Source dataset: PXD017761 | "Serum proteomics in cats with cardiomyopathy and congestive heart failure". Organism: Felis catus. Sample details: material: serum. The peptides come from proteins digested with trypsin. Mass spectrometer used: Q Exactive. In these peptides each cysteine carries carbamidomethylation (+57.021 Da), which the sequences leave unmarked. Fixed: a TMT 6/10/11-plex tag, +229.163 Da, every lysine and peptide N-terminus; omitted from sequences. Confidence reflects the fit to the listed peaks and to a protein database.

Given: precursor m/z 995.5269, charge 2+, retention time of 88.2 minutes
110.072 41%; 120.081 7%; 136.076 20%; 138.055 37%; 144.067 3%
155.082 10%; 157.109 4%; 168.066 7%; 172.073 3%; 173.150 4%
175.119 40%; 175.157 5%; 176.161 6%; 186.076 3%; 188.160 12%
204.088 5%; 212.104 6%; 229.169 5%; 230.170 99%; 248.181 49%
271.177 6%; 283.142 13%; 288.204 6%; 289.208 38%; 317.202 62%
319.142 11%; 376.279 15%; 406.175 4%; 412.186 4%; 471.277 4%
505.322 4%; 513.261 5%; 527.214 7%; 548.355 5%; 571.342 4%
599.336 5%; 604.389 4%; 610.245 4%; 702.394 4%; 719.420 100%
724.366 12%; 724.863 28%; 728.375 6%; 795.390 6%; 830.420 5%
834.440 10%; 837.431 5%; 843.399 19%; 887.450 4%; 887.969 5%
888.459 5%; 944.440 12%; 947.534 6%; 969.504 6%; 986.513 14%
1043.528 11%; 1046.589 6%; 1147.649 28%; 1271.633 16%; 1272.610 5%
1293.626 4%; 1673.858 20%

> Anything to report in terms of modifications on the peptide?
Yes, specifically deamidation on N10.

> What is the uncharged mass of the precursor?
The m/z less the proton mass (1.00728), all multiplied by 2, is 1989.039 Da.

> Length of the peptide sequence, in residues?
The peptide is 16 residues long.

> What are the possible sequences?
SPGQEDTVLN[+0.9840]GNFIIR
ID confidence: 0.99

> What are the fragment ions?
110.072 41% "unknown"; 120.081 7% "F immonium"; 136.076 20% "unknown"; 138.055 37% "unknown"; 144.067 3% "unknown"
155.082 10% "internal PG"; 157.109 4% "y1-H2O"; 168.066 7% "unknown"; 172.073 3% "internal GN"; 173.150 4% "unknown"
175.119 40% "y1"; 175.157 5% "unknown"; 176.161 6% "unknown"; 186.076 3% "unknown"; 188.160 12% "unknown"
204.088 5% "unknown"; 212.104 6% "unknown"; 229.169 5% "unknown"; 230.170 99% "intact tag"; 248.181 49% "unknown"
271.177 6% "y2-NH3"; 283.142 13% "internal PGQ"; 288.204 6% "y2"; 289.208 38% "a1"; 317.202 62% "b1"
319.142 11% "internal GNF"; 376.279 15% "unknown"; 406.175 4% "unknown"; 412.186 4% "internal PGQE"; 471.277 4% "b3"
505.322 4% "unknown"; 513.261 5% "unknown"; 527.214 7% "unknown"; 548.355 5% "y4"; 571.342 4% "a4"
599.336 5% "b4"; 604.389 4% "unknown"; 610.245 4% "unknown"; 702.394 4% "y6-NH3"; 719.420 100% "y6"
724.366 12% "unknown"; 724.863 28% "unknown"; 728.375 6% "b5"; 795.390 6% "unknown"; 830.420 5% "unknown"
834.440 10% "y7"; 837.431 5% "y15²⁺"; 843.399 19% "b6"; 887.450 4% "unknown"; 887.969 5% "unknown"
888.459 5% "unknown"; 944.440 12% "b7"; 947.534 6% "y8"; 969.504 6% "unknown"; 986.513 14% "precursor-H2O²⁺"
1043.528 11% "b8"; 1046.589 6% "y9"; 1147.649 28% "y10"; 1271.633 16% "b10"; 1272.610 5% "unknown"
1293.626 4% "unknown"; 1673.858 20% "y15"

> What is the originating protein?
Inter-alpha-trypsin inhibitor heavy chain 4 (ITIH4, A0ABI7XZM6), residues 279 to 294.

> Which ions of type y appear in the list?
y1, y2, y4, y6, y7, y8, y9, y10 and y15.